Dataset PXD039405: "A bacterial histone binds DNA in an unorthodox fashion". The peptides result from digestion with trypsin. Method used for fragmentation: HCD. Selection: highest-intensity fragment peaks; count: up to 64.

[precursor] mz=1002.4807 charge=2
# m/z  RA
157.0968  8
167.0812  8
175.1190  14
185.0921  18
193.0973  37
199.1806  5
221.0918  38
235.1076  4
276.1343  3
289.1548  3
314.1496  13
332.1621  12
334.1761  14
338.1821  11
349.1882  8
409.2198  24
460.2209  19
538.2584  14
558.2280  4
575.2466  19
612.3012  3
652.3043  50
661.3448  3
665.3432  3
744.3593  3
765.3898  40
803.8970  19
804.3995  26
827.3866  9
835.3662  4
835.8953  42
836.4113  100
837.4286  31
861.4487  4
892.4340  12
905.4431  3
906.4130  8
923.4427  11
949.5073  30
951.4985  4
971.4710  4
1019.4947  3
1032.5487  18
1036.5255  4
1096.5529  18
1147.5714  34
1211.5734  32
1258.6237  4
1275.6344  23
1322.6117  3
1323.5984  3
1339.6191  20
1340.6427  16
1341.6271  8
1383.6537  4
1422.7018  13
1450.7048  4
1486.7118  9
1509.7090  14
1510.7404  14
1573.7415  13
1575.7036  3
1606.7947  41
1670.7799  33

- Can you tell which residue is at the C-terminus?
  Arginine (R)

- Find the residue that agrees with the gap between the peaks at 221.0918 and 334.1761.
  Peak-to-peak difference 113.0843; matches leucine or isoleucine (L/I), residue mass 113.0841.

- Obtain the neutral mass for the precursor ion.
  2002.947 Da, calculated as (m/z − 1.00728) × 2.

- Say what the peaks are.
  {"y1+ +R": 175.1190, "y2+ +Y": 338.1821, "y3+ +A": 409.2198, "y4+ +E": 538.2584, "y5+ +N": 652.3043, "y6+ +I": 765.3898, "y8+ +LA": 949.5073, "y9+ +M(ox)": 1096.5529, "y10+ +D": 1211.5734, "y11+ +Q": 1339.6191, "y12+ +F": 1486.7118, "y13+ +S": 1573.7415, "y14+ +P": 1670.7799, "y14++": 835.8953, "y15++ +L": 892.4340, "b2+ +GY": 221.0918, "b3+ +L": 334.1761, "y9-CH4SO+": 1032.5487, "y10-CH4SO+": 1147.5714, "y11-CH4SO+": 1275.6344, "y11-NH3+": 1322.6117, "y12-CH4SO+": 1422.7018, "y14-CH4SO+": 1606.7947, "y14-CH4SO++": 803.8970, "y14-NH3++": 827.3866, "a2+": 193.0973, "int(PS-CO)": 157.0968, "int(PS-H2O)": 167.0812, "int(PS)": 185.0921, "int(SF)": 235.1076, "int(FQ)": 276.1343, "int(PSF-H2O)": 314.1496, "int(PSF)": 332.1621, "int(PSFQ)": 460.2209, "int(PSFQD)": 575.2466, "y14-CH4SO++ isotope": 804.3995}

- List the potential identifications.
  GYLPSFQDM(ox)LAINEAYR (99%)